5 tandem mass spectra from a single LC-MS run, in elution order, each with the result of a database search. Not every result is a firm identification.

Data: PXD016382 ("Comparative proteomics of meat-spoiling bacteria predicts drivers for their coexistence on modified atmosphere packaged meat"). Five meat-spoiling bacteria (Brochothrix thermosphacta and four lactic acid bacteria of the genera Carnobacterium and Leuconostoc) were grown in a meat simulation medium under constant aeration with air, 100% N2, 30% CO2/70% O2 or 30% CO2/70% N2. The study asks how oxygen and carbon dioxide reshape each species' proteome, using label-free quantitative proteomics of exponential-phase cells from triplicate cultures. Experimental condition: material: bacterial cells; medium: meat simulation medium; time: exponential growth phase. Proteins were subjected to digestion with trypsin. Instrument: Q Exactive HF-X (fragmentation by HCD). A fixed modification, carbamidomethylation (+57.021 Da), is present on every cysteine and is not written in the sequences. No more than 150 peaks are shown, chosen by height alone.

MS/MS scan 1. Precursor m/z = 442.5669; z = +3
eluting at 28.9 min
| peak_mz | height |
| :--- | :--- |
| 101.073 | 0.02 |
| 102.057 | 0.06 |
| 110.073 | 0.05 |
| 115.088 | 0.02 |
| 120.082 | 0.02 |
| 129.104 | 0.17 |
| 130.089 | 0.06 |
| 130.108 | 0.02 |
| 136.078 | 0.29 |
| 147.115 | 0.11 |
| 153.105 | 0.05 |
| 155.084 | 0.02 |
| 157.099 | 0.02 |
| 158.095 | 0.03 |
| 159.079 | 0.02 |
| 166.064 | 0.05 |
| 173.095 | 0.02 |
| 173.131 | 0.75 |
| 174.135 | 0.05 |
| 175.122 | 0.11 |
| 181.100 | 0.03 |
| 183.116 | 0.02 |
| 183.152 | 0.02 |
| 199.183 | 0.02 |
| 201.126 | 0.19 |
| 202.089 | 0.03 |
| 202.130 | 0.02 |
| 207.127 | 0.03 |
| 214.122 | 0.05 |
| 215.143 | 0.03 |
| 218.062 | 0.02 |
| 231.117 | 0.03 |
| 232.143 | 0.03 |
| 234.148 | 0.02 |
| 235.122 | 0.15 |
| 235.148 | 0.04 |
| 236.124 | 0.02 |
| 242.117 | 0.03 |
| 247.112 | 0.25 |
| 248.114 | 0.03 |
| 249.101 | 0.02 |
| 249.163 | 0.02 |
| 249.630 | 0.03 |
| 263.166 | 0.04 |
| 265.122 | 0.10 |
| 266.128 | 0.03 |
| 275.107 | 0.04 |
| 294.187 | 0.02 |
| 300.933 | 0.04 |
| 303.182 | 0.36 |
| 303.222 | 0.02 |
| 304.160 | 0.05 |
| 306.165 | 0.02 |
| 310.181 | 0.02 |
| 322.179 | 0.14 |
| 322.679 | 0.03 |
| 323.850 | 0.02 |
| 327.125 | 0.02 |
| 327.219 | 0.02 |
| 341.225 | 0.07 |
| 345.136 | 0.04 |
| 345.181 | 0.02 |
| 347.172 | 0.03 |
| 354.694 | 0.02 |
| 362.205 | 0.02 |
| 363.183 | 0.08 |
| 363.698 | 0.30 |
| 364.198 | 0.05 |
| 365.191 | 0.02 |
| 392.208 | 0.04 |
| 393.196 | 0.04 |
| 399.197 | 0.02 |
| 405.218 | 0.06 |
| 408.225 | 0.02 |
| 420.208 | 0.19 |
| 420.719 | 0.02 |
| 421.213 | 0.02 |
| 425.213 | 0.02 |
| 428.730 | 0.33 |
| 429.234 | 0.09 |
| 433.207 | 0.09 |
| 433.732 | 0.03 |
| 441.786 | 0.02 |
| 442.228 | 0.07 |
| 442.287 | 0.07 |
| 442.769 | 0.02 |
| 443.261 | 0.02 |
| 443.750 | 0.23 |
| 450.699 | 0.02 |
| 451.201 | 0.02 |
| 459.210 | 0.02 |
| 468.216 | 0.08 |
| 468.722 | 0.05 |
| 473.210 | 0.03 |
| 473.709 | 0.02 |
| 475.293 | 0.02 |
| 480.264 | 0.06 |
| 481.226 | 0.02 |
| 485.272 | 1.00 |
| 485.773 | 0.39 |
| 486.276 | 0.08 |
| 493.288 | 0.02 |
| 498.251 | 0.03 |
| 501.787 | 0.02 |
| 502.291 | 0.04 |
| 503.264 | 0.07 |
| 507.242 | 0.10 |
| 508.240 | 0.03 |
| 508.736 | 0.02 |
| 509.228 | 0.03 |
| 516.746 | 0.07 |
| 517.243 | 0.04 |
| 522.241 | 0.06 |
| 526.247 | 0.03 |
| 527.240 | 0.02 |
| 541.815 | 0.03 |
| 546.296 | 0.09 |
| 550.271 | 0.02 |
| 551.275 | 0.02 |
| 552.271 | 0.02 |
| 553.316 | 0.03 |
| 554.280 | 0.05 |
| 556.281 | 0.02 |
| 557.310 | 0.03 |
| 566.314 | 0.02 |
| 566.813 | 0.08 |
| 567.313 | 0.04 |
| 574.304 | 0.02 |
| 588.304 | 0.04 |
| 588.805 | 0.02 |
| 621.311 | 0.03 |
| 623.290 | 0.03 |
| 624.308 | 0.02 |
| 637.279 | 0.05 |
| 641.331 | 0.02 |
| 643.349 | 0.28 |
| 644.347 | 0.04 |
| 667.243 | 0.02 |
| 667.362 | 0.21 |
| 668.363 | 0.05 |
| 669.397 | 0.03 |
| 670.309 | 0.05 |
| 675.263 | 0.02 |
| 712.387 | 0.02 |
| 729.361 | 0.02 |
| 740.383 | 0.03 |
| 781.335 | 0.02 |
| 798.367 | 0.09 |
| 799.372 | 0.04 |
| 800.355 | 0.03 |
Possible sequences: no reliable match
Neutral mass: 1324.679 Da

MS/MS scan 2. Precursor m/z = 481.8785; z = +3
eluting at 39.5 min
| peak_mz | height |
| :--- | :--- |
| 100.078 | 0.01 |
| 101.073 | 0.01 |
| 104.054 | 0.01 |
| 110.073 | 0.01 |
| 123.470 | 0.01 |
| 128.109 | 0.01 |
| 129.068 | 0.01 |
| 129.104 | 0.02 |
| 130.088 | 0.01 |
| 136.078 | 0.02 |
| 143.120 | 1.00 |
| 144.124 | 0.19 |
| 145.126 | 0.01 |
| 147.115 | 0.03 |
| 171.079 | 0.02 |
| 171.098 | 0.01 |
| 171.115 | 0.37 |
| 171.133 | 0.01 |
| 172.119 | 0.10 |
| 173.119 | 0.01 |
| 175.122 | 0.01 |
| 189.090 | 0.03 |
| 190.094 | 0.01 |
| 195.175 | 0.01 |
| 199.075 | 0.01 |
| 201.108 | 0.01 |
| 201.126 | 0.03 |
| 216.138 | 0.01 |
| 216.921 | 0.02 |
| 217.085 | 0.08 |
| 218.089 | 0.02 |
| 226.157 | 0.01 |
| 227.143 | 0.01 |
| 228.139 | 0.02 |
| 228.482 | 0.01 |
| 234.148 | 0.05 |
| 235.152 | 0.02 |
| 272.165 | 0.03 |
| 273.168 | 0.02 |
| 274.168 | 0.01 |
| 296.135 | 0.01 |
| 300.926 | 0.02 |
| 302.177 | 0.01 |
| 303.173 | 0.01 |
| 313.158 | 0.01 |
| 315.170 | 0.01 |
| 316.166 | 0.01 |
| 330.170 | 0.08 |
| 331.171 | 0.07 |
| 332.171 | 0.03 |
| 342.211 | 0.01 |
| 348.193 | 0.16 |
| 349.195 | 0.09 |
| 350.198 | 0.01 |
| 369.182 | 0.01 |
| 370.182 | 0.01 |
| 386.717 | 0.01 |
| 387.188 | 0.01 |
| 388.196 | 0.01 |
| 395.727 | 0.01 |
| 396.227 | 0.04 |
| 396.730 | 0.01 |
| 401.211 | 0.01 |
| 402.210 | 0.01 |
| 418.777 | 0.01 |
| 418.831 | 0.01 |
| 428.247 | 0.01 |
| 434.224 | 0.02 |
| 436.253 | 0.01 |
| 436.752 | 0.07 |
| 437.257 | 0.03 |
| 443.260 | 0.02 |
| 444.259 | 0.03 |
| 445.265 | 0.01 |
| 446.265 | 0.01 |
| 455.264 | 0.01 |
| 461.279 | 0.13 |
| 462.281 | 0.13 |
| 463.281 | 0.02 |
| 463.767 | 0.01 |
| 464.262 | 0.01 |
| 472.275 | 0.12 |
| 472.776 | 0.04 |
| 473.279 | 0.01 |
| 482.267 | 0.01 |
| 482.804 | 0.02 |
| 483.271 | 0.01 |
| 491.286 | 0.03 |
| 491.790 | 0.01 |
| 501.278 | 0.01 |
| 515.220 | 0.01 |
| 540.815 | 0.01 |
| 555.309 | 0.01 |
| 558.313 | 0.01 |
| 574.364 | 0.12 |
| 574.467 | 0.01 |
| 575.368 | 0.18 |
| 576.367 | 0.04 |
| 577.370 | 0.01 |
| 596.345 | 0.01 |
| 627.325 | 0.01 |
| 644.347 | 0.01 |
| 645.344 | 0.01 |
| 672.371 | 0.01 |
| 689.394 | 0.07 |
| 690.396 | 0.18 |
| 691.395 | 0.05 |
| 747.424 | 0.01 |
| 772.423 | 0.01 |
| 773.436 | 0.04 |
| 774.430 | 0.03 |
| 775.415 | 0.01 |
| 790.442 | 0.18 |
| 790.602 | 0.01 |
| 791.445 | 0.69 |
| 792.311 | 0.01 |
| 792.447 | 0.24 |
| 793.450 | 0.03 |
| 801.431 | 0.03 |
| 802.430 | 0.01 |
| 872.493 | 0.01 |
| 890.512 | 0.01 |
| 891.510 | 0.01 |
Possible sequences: unknown
Neutral mass: 1442.614 Da

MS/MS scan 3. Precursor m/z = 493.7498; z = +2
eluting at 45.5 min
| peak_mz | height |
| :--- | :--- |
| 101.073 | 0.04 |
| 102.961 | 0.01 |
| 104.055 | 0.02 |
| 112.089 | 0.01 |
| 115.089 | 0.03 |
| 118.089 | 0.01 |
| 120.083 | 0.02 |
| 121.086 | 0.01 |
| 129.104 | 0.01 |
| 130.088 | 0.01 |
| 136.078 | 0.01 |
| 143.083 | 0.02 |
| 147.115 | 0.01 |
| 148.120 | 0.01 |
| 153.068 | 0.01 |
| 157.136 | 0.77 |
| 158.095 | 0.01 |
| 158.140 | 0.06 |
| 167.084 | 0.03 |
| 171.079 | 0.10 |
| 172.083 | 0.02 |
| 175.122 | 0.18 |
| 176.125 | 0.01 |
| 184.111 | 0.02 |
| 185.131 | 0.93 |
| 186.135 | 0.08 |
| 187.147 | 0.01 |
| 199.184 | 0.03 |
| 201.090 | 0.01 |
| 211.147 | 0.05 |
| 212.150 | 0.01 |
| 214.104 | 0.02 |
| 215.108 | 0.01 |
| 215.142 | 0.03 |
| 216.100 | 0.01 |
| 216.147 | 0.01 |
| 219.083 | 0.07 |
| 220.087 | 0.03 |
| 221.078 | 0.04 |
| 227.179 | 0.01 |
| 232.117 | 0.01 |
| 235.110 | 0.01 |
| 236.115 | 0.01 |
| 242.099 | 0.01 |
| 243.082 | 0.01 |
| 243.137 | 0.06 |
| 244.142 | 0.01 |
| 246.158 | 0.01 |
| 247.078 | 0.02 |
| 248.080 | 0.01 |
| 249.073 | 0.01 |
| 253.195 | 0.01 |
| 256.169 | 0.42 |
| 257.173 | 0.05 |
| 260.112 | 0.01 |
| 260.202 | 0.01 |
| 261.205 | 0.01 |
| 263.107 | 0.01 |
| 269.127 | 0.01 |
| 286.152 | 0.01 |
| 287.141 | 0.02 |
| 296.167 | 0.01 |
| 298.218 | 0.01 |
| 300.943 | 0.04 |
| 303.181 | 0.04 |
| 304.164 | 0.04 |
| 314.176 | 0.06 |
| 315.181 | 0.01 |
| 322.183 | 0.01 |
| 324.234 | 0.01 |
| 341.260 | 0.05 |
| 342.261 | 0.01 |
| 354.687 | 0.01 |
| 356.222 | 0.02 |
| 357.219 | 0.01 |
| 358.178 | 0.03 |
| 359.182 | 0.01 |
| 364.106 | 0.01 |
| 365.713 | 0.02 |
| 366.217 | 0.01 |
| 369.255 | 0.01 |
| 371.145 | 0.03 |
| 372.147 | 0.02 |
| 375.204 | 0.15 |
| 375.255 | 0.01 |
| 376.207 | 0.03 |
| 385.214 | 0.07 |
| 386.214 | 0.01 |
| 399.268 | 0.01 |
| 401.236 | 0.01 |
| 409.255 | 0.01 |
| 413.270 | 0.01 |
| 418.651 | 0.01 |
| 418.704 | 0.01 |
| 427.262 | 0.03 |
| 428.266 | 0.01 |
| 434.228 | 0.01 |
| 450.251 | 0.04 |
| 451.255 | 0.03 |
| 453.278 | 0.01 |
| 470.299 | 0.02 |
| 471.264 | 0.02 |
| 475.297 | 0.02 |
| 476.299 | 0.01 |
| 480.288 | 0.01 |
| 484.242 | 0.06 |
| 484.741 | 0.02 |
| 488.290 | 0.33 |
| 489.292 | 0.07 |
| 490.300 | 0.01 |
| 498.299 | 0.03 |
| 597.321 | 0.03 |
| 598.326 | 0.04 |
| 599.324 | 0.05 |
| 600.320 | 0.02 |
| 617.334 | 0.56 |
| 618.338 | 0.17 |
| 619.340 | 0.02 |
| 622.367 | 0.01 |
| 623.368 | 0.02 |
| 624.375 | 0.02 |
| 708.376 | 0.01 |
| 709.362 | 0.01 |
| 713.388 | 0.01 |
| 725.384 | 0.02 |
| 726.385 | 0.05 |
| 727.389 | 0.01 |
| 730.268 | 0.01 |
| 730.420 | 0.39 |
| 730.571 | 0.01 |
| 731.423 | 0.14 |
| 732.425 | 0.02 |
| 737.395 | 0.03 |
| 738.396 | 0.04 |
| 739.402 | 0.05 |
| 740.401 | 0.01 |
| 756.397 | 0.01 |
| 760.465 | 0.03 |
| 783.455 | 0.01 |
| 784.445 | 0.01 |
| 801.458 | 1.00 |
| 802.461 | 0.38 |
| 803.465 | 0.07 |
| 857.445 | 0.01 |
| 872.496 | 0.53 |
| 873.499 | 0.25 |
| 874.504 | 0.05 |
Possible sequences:
1. EMIYQFR - 40%
Neutral mass: 985.485 Da
Explained peaks:
- 175.122: y1
- 322.183: y2
- 450.251: y3
- 726.385: y5
- 857.445: y6
- 158.095: y1-17
- 709.362: y5-17
- 243.082: b2-18
- 104.055: imm M
- 120.083: imm F
- 136.078: imm Y
- 121.086: imm F+i
- 176.125: y1+i
- 727.389: y5+i

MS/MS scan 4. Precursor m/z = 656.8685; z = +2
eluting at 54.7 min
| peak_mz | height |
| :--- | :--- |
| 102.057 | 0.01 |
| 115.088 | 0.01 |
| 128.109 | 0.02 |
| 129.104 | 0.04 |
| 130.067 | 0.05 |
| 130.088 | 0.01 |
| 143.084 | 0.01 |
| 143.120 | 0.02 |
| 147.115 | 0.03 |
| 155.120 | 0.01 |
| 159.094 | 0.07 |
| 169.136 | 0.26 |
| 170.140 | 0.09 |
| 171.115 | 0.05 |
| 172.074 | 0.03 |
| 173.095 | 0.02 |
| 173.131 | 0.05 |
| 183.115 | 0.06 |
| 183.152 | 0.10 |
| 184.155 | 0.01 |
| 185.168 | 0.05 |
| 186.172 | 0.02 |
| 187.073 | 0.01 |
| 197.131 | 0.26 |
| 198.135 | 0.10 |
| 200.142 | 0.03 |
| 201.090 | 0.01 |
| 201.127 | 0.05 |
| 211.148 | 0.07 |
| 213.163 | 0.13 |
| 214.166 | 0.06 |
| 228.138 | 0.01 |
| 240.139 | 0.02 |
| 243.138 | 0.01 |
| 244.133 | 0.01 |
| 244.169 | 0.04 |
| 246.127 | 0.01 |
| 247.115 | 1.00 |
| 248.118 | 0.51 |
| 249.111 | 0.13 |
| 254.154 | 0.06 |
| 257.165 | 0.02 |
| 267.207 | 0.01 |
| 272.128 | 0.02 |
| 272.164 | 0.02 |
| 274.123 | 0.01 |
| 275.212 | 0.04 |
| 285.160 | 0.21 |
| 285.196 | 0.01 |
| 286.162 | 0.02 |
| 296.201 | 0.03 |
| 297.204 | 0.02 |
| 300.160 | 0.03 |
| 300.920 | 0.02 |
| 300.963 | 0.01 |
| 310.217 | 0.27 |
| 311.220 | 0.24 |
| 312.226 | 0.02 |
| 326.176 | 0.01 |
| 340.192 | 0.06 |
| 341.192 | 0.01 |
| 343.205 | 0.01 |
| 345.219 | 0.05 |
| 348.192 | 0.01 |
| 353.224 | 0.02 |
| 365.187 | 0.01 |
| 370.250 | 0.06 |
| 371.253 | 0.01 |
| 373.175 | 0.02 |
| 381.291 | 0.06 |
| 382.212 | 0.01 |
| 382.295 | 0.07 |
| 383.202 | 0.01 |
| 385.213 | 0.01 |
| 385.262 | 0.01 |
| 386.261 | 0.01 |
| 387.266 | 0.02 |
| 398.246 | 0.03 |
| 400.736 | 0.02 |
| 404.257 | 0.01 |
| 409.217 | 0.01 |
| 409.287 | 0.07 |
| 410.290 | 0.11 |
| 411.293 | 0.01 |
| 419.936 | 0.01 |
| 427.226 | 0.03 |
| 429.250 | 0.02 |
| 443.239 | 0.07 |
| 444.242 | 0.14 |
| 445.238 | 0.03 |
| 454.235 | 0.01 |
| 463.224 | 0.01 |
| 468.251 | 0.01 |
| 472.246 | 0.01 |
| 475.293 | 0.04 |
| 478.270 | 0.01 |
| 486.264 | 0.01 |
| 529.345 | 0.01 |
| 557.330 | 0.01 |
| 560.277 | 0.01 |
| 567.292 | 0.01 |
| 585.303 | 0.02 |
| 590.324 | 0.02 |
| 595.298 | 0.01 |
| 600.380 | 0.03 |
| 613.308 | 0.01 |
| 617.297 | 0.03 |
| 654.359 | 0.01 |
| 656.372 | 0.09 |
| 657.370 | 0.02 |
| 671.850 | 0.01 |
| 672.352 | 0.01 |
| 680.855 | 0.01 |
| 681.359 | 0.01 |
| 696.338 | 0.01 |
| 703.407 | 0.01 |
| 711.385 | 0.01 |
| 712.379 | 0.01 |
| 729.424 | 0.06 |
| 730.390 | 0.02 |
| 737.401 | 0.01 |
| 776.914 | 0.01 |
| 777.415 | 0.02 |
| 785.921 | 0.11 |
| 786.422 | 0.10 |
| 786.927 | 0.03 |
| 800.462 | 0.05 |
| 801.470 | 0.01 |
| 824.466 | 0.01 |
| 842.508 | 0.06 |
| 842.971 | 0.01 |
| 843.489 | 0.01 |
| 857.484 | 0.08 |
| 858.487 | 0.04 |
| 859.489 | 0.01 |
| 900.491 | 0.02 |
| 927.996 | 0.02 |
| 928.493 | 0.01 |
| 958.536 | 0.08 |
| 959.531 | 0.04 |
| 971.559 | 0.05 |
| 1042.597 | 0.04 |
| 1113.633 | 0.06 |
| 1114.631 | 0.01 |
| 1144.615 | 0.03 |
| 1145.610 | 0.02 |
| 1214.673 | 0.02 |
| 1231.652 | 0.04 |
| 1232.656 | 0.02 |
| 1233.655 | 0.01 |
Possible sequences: unassigned
Neutral mass: 1311.722 Da

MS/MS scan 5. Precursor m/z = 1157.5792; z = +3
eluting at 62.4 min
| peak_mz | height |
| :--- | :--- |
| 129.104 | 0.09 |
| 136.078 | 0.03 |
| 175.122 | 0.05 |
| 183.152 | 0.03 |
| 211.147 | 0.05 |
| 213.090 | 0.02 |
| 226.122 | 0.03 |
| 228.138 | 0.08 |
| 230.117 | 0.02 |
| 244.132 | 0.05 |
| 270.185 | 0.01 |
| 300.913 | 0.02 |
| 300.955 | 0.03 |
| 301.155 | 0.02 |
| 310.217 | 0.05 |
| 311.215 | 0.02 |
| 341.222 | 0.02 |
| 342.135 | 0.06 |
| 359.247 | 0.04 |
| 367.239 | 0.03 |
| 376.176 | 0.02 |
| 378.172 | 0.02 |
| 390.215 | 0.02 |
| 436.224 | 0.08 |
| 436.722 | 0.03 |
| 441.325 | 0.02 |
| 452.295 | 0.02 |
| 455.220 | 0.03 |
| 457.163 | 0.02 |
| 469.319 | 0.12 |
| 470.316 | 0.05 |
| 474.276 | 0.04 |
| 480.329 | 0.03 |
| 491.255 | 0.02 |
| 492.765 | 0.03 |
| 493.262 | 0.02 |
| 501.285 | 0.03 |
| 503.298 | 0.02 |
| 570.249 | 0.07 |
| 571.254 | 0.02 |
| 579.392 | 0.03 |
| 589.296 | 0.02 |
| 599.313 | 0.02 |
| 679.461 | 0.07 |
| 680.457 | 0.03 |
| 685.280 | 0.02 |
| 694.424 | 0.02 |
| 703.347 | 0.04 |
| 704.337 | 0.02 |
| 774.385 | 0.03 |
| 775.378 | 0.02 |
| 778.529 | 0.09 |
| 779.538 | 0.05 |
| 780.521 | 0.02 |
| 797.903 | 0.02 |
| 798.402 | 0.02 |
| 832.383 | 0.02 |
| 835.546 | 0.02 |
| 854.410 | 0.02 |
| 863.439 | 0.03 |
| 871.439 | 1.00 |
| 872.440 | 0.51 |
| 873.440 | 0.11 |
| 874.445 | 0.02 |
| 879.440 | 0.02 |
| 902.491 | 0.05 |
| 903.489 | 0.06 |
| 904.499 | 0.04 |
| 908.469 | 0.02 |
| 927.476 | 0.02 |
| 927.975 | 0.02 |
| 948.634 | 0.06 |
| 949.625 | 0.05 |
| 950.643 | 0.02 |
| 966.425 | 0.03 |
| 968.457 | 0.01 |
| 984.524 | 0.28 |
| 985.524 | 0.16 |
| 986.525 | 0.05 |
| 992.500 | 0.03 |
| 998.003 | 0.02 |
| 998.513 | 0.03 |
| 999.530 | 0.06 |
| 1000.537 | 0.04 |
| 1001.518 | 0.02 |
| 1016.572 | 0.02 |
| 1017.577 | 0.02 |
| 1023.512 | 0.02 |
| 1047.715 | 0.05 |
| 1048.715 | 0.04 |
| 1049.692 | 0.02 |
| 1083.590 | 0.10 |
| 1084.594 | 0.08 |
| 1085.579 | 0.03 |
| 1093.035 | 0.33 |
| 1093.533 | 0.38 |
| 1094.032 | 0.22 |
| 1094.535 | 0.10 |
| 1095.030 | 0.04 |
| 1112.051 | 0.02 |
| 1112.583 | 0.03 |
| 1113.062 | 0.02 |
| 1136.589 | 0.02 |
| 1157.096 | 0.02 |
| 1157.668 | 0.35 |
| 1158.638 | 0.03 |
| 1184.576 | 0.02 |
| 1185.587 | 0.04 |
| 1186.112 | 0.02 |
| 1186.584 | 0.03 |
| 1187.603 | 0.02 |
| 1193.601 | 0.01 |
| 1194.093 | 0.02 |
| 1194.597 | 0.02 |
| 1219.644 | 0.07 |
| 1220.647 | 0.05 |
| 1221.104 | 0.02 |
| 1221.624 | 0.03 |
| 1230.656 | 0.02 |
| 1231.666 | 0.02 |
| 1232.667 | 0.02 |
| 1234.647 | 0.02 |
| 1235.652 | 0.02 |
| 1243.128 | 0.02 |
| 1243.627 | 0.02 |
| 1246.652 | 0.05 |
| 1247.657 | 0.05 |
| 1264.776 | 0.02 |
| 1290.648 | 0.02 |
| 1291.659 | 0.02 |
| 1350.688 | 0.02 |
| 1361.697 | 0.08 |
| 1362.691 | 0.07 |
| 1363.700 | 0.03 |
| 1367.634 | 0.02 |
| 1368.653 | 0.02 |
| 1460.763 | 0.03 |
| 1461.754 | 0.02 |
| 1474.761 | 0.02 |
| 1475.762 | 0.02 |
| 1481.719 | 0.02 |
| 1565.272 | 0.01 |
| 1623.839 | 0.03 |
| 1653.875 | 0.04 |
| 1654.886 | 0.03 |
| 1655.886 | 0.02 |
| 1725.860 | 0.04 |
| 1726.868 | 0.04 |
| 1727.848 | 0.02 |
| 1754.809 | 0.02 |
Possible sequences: none found
Neutral mass: 3469.716 Da